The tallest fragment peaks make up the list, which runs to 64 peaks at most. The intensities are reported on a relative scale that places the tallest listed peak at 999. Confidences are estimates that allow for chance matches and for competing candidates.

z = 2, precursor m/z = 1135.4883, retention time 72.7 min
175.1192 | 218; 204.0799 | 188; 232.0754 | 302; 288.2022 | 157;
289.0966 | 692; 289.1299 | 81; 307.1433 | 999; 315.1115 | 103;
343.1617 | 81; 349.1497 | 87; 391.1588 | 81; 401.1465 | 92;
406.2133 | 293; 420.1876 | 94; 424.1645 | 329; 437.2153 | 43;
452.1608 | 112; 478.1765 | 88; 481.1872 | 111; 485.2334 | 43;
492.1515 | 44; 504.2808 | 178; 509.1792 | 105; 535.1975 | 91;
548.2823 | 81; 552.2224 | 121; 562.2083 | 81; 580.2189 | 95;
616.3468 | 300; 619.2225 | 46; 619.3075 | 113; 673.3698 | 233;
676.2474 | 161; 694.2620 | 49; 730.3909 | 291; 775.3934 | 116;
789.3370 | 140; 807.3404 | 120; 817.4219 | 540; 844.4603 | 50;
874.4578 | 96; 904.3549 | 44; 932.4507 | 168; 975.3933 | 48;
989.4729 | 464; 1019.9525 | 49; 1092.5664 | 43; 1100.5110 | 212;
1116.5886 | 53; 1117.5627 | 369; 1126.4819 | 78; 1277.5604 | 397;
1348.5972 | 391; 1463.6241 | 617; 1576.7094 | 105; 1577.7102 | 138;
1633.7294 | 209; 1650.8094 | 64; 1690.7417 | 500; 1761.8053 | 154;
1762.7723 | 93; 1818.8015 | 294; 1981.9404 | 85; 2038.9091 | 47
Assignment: C(+57.02)AGYGAGGIDAC(+57.02)QGDSGGPLVC(+57.02)K (0.99)
PTMs: carbamidomethylation on C1, carbamidomethylation on C12 and carbamidomethylation on C22 | Chemical formula: C91H144N28O34S3 | Theoretical neutral mass: 2268.9562 Da | Intensity explained: 77% | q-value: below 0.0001 | Species: Nematostella vectensis
Peak identities: 204.0799 is a2 | 232.0754 is b2 | 289.0966 is b3 | 307.1433 is y2 | 343.1617 is GGID internal | 349.1497 is AGYG internal | 406.2133 is y3 | 424.1645 is a4 | 452.1608 is b4 | 481.1872 is a5 | 509.1792 is b5 | 552.2224 is a6 | 562.2083 is b6-H2O | 580.2189 is b6 | 616.3468 is y5 | 673.3698 is y6 | 676.2474 is b8-H2O | 694.2620 is b8 | 730.3909 is y7 | 789.3370 is b9-H2O | 807.3404 is b9 | 817.4219 is y8 | 904.3549 is b10-H2O | 932.4507 is y9 | 975.3933 is b11-H2O | 989.4729 is y10 | 1019.9525 is y21^2 | 1100.5110 is y11-NH3 | 1126.4819 is parent-H2O^2 | 1277.5604 is y12 | 1348.5972 is y13 | 1463.6241 is y14 | 1576.7094 is y15 | 1577.7102 is y15 M+1 | 1633.7294 is y16 | 1690.7417 is y17 | 1818.8015 is y19 | 2038.9091 is y21

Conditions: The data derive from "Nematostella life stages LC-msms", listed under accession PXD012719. The material is from Nematostella vectensis. Proteins were cut into peptides with trypsin. Peptides were fragmented with HCD and the spectra were recorded on Q Exactive.